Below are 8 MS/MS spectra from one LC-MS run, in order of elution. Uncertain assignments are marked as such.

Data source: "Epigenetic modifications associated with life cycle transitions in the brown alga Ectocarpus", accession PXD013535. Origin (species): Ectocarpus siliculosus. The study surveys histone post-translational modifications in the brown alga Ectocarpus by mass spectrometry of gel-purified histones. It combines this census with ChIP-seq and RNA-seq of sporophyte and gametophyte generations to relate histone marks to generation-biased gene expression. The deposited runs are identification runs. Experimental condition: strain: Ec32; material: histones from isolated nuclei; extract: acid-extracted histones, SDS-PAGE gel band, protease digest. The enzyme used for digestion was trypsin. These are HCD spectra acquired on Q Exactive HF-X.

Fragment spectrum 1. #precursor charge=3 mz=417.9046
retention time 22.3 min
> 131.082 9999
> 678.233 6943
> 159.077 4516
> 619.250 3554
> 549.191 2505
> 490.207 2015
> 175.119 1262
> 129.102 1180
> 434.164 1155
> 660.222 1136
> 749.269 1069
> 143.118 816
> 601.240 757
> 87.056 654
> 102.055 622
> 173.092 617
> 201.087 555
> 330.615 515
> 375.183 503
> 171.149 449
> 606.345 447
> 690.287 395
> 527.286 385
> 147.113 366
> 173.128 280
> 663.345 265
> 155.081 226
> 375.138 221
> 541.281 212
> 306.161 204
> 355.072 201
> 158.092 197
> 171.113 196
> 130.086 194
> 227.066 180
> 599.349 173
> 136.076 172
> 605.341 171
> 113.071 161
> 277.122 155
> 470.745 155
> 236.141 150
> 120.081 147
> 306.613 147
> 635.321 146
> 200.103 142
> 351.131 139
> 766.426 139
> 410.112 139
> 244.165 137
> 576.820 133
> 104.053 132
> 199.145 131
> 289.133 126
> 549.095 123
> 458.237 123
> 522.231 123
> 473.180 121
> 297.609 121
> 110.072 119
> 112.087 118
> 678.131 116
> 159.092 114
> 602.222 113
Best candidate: VVLC(pam)THAGRPK
Confidence in the match: tentative, 40%
Next best: another sequence or form - tentative, 60%
Fragment matches: imm. H = 110.072; imm. R-NH3 = 112.087; y1-H2O = 129.102; y1-NH3 = 130.086; y1 = 147.113; a2 = 171.149; b2 = 199.145; y2 = 244.165; y8 2+ = 470.745; y9 2+ = 527.286; y10 2+ = 576.820

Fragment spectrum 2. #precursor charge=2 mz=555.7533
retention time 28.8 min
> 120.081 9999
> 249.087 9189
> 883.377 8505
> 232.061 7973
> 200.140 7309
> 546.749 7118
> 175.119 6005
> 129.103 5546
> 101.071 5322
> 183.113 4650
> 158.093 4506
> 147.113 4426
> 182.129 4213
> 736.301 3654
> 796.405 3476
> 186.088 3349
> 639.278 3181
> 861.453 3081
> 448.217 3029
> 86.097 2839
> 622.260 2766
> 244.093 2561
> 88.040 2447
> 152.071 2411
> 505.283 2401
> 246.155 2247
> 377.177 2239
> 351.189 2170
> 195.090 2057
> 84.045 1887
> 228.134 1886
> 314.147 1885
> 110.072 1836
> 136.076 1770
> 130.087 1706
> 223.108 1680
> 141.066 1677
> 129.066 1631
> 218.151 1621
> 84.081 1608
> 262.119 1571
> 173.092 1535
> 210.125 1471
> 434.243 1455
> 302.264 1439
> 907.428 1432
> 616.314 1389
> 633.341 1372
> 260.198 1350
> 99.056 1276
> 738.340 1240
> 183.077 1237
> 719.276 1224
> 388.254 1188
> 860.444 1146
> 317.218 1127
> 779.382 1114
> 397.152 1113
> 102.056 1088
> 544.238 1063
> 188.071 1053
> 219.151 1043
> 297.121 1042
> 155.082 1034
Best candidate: QVFNC(pam)ASDR
Confidence in the match: fairly confident, 90%
Fragment matches: imm. Q-NH3 = 84.045; imm. D = 88.040; a1 = 101.071; imm. F = 120.081; y1-NH3 = 158.093; y1 = 175.119; a2 = 200.140; b2-H2O = 210.125; b2 = 228.134; y3 = 377.177; y4 = 448.217; parent-H2O 2+ = 546.749; y5 = 622.260; y6-NH3 = 719.276; y6 = 736.301; y7 = 883.377

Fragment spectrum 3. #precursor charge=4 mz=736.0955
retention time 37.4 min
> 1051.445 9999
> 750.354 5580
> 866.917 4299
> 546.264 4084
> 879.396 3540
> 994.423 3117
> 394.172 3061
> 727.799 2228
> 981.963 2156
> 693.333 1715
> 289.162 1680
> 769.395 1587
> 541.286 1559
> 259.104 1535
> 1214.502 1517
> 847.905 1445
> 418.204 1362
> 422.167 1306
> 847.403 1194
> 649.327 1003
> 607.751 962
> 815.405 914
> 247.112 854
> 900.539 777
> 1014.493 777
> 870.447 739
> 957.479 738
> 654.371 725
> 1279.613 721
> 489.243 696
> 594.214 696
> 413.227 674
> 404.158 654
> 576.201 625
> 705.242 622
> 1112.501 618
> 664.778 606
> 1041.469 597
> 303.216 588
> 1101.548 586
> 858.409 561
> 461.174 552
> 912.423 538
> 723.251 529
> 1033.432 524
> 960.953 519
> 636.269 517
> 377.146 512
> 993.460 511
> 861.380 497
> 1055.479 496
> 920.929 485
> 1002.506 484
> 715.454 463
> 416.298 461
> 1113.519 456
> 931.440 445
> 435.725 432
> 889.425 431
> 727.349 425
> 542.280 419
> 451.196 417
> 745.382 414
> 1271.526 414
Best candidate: RQQQLDTSGSM(ox)GMQM(diox)DAQGQALDKLR
Confidence in the match: tentative, 45%
Next best: RQQQLDTSGSM(ox)GM(diox)QMDAQGQALDKLR - doubtful, 25%; RQQQLDTSGSMGM(diox)QM(ox)DAQGQALDKLR - doubtful, 20%; another sequence or form - doubtful, 10%
These differ only in where the modification sits.
Fragment matches (first sequence): b3 = 413.227; y3 = 416.298; b7 2+ = 435.725; b4 = 541.286; y14 3+ = 546.264; b5 = 654.371; y6 = 715.454; b6 = 769.395; y15 2+ = 847.403; y15 2+ isotope = 847.905; b7 = 870.447; y8 = 900.539; y16-NH3 2+ = 912.423; y16 2+ = 920.929; b8 = 957.479; b9 = 1014.493; b10 = 1101.548

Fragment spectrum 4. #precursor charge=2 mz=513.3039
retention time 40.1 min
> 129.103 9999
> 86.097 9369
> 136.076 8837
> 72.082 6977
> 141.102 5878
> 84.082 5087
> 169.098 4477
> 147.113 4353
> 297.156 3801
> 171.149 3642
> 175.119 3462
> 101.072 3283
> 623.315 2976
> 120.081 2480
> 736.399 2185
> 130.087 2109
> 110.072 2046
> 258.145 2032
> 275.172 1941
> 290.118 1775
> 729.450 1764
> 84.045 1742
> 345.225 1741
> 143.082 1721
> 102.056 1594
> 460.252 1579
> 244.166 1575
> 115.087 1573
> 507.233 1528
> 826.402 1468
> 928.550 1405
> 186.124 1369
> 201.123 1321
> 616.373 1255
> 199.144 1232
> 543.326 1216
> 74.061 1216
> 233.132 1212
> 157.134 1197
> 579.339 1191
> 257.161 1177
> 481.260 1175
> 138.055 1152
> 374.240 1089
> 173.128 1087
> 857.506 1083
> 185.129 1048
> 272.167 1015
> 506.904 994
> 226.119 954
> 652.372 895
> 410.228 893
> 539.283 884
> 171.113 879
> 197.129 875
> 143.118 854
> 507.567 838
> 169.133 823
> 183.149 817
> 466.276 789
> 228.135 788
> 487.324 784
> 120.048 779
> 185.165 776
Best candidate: PAQIELVQK
Confidence in the match: confident, 99%
Fragment matches: imm. V = 72.082; imm. E-H2O = 84.045; imm. K-NH3 = 84.082; imm. L/I = 86.097; imm. Q = 101.072; imm. E = 102.056; y1-H2O = 129.103; y1-NH3 = 130.087; a2 = 141.102; y1 = 147.113; b2 = 169.098; y4 2+ = 244.166; y2-H2O = 257.161; y2-NH3 = 258.145; y2 = 275.172; b3 = 297.156; y3 = 374.240; y4 = 487.324; b5 = 539.283; y5 = 616.373; b6 = 652.372; y6 = 729.450; y7 = 857.506; y8 = 928.550

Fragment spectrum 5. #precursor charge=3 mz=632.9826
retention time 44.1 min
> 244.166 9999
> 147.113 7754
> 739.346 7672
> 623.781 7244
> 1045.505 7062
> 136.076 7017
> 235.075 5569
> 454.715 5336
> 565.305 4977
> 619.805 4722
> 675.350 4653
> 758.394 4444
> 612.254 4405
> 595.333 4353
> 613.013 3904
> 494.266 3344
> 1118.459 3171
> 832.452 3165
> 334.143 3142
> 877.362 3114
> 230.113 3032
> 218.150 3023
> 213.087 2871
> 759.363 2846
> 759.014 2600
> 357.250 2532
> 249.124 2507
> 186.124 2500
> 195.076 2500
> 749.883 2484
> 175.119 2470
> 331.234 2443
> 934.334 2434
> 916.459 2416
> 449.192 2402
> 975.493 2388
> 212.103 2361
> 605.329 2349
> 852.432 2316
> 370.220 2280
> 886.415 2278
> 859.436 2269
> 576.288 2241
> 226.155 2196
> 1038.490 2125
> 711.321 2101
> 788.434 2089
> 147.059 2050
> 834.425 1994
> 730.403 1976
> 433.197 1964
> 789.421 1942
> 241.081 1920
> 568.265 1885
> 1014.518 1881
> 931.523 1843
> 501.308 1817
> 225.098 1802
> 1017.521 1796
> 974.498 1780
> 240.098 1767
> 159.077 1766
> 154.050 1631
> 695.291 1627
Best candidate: NVRPGAYTGELC(pam)ASM(ox)IK
Confidence in the match: leaning, 75%
Next best: another sequence or form - doubtful, 25%
Fragment matches: imm. Y = 136.076; y1 = 147.113; a2 = 186.124; b3 = 370.220; y4 = 494.266; y5 = 565.305; b6 = 595.333; y6-CH4SO = 675.350; a7 = 730.403; y6 = 739.346; b7 = 758.394; y7-CH4SO = 788.434; y7-H2O = 834.425; y7 = 852.432; b8 = 859.436; b9 = 916.459; y9-CH4SO = 974.498; y9 = 1038.490; b10 = 1045.505

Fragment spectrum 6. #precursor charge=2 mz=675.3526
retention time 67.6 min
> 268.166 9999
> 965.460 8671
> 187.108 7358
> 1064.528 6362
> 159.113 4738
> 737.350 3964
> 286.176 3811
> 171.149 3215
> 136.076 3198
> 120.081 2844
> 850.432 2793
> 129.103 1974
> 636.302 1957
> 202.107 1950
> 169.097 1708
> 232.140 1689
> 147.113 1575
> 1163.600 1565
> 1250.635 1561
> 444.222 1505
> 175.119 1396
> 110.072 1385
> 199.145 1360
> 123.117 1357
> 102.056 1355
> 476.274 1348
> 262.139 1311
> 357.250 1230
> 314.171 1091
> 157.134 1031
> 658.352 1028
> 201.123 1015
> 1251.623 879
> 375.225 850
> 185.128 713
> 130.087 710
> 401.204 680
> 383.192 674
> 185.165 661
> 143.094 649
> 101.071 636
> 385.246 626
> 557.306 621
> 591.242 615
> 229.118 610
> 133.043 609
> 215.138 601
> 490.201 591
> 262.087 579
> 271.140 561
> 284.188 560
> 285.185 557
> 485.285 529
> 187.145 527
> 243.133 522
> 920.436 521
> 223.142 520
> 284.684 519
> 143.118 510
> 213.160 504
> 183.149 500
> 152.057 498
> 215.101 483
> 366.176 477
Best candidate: VSVVDLTC(cam)TLDK
Confidence in the match: confident, 99%
Fragment matches: y1-H2O = 129.103; y1-NH3 = 130.087; imm. C(cam) = 133.043; y1 = 147.113; a2 = 159.113; b2-H2O = 169.097; internal VV-CO = 171.149; b2 = 187.108; internal LT-CO = 187.145; internal VV = 199.145; internal DL-CO = 201.123; internal VD = 215.101; internal LT = 215.138; internal DL = 229.118; internal TC(cam) = 262.087; y2 = 262.139; b3-H2O = 268.166; b3 = 286.176; internal VVD = 314.171; a4 = 357.250; y3 = 375.225; b4 = 385.246; internal SVVD = 401.204; y4 = 476.274; internal DLTC(cam) = 490.201; y5 = 636.302; y6 = 737.350; y7 = 850.432; y8 = 965.460; y9 = 1064.528; y10 = 1163.600; y11 = 1250.635

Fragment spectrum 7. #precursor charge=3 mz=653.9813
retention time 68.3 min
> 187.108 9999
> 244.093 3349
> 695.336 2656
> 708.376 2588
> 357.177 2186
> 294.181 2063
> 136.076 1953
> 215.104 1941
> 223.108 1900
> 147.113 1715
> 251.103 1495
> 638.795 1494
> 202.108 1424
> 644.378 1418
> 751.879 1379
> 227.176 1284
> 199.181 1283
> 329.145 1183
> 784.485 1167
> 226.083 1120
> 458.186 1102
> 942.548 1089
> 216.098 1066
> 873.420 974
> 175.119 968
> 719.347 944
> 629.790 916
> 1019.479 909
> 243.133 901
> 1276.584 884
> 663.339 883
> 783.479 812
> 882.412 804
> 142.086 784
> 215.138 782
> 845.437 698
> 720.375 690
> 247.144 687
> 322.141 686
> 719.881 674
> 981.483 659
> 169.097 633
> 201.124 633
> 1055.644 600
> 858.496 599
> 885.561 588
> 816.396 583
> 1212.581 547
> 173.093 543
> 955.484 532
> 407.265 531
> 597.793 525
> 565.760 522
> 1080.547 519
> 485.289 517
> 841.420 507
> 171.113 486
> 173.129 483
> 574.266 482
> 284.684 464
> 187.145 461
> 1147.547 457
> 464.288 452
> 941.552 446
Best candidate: DVNELIEQC(pam)HPM(ox)GLFK
Confidence in the match: fairly confident, 85%
Next best: DVNELIEQC(pam)HP(ox)MGLFK - doubtful, 5%
These differ only in where the modification sits.
Fragment matches (first sequence): y1 = 147.113; internal GL = 171.113; a2 = 187.108; internal LI-CO = 199.181; b2 = 215.104; internal EL-CO = 215.138; internal NE-CO = 216.098; internal NE-H2O = 226.083; internal LI = 227.176; internal EL = 243.133; internal NE = 244.093; y2 = 294.181; b3 = 329.145; internal NEL = 357.177; y3 = 407.265; b4 = 458.186; y4 = 464.288; y9-NH3 2+ = 565.760; y9 2+ = 574.266; y10-H2O 2+ = 629.790; y10 2+ = 638.795; y6-CH4SO = 644.378; y11-CH4SO 2+ = 663.339; y11 2+ = 695.336; y6 = 708.376; y12-CH4SO 2+ = 719.881; y12 2+ = 751.879; y13 2+ = 816.396; y14-CH4SO 2+ = 841.420; y7 = 845.437; y14 2+ = 873.420; y8-CH4SO = 955.484; y8 = 1019.479; y9 = 1147.547; y10-CH4SO = 1212.581; y10 = 1276.584

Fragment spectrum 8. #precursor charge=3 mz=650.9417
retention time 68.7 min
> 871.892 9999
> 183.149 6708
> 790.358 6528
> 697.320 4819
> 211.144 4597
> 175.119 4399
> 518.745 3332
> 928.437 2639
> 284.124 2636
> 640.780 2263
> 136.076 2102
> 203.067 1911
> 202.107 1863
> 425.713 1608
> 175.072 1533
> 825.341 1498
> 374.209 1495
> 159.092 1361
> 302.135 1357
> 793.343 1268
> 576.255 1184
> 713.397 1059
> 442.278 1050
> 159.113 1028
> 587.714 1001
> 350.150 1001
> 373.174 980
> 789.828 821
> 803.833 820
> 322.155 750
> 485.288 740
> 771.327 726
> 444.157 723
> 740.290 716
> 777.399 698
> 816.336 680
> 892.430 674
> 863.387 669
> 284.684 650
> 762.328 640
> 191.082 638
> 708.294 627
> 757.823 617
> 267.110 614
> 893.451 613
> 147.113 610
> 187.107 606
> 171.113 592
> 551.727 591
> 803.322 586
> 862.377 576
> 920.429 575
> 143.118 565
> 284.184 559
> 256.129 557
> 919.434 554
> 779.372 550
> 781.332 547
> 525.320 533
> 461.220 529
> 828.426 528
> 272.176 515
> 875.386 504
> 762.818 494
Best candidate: DSVAVDFDTADSTM(ox)GPLR + a calcium ion in place of two protons (+37.947 Da) (site open)
Confidence in the match: tentative, 40%
Next best: another sequence or form - tentative, 60%
Fragment matches: a2 = 175.072; y1 = 175.119; b2 = 203.067; b3-H2O = 284.124; b3 = 302.135; b4 = 373.174; y4 = 442.278; y13-CH4SO 2+ = 708.294; y7-CH4SO = 713.397; y13 2+ = 740.290; y14-CH4SO 2+ = 757.823; y7 = 777.399; y14 2+ = 789.828; y15-CH4SO 2+ = 793.343; y15-H2O 2+ = 816.336; y15 2+ = 825.341; y8-CH4SO = 828.426; y8-NH3 = 875.386; y8 = 892.430